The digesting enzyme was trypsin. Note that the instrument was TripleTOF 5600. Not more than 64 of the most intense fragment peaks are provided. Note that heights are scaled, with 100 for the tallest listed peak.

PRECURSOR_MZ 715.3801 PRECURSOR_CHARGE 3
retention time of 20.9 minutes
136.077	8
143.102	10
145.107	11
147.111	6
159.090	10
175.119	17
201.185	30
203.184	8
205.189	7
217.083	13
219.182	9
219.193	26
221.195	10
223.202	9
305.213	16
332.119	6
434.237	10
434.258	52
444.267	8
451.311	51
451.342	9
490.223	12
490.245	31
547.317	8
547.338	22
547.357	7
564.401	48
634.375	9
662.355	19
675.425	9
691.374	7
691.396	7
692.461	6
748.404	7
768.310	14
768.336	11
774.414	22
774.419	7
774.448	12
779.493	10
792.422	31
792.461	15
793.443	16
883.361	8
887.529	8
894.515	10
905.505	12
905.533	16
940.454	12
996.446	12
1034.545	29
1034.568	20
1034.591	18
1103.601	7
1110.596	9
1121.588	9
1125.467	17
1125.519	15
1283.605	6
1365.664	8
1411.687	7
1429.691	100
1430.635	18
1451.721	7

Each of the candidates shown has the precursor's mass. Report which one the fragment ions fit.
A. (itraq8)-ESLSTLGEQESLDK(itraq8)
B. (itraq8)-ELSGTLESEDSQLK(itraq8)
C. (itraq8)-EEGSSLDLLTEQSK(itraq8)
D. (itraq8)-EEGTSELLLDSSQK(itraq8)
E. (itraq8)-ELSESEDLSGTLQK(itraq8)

(itraq8)-ELSGTLESEDSQLK(itraq8), labeled B.

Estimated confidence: 0.99
Annotation: whole tag 305.21; b1 434.26; y1 451.31; b2 547.34; y2 564.40; b3 634.38; y3-NH3 675.43; b4 691.40; y3 692.46; b5-H2O 774.42; y4 779.49; b6-H2O 887.53; y5 894.52; b6 905.53; b7 1034.57; b8-H2O 1103.60; y7 1110.60; b8 1121.59; b10 1365.66